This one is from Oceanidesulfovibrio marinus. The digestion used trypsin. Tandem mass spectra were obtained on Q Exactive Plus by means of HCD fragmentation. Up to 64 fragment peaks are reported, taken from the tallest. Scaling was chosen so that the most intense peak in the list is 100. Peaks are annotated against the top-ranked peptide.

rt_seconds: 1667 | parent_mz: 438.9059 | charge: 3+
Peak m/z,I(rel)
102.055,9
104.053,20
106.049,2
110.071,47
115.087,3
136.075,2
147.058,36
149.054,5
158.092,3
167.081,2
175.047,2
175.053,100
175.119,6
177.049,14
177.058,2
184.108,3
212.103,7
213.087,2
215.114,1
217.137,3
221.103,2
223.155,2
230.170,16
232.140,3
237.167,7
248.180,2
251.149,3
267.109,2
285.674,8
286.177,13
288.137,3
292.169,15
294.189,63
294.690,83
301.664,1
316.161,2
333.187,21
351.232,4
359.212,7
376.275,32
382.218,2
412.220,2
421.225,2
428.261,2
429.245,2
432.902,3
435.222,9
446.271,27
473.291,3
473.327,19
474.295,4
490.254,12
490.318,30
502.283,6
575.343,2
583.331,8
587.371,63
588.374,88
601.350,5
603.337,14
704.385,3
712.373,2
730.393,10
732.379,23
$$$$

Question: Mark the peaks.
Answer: 175.12 is y_1 +R; 232.14 is y_2 +G; 333.19 is y_3 +T; 446.27 is y_4 +L; 583.33 is y_5 +H; 292.17 is y_5++; 712.37 is y_6 +E; 359.21 is b_1 +(tmt)-E; 490.25 is b_2 +M; 603.34 is b_3 +L; 732.38 is b_4 +E; 435.22 is b_5++ +H; 158.09 is y_1-NH3; 215.11 is y_2-NH3; 316.16 is y_3-NH3; 428.26 is y_4-H2O; 429.25 is y_4-NH3; 575.34 is a_3; 704.39 is a_4; 432.90 is precursor-H2O+++; 102.06 is immonium E; 104.05 is immonium M; 110.07 is immonium H; 230.17 is intact tag

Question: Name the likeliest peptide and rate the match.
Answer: (tmt)-EMLEHLTGR (prob. 99%)

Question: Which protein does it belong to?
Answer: Uncharacterized protein (DQK91_02315, A0A6P1ZLU3), residues 31 to 39.

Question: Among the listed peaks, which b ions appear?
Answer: b1, b2, b3, b4 and b5.